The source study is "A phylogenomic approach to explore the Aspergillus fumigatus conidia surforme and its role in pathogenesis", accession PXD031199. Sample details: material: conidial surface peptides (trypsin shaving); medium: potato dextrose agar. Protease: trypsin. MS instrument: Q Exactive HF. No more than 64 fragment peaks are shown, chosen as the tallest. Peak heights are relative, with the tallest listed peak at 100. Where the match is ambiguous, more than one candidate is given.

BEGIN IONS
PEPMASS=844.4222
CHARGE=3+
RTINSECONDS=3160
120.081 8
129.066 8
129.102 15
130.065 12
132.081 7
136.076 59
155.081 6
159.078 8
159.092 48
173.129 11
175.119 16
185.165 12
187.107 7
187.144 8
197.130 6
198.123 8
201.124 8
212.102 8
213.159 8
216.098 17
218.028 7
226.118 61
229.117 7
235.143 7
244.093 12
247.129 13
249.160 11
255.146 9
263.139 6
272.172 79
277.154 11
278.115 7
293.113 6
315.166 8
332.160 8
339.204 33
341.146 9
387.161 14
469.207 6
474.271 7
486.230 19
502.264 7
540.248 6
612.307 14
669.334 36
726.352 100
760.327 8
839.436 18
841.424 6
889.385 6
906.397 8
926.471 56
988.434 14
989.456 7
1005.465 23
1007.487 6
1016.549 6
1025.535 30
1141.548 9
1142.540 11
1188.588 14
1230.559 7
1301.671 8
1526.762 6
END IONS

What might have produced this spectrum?
NTGNVAGYEVPQLYVSLGGPNEPR
Reliability: confident, 99%

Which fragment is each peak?
129.066 internal-AG, 136.076 imm Y, 155.081 internal-GP, 159.078 internal-TG, 173.129 internal-SL-28, 175.119 y1, 187.107 internal-VS, 197.130 internal-VP, 198.123 internal-PQ-28, 201.124 internal-SL, 212.102 internal-PN, 216.098 b2, 226.118 internal-PQ, 229.117 internal-EV, 235.143 internal-YV-28, 244.093 internal-NE, 249.160 internal-LY-28, 255.146 y2-17, 263.139 internal-YV, 272.172 y2, 277.154 internal-LY, 293.113 internal-YE, 315.166 internal-SLGG, 339.204 internal-PQL, 341.146 internal-PNE, 387.161 b4, 469.207 b5-17, 486.230 b5, 502.264 internal-PQLY, 540.248 b6-17, 612.307 y5, 669.334 y6, 726.352 y7, 760.327 b8-17, 839.436 y8, 906.397 b9, 926.471 y9, 988.434 b10-17, 1005.465 b10, 1025.535 y10, 1188.588 y11, 1230.559 b12, 1301.671 y12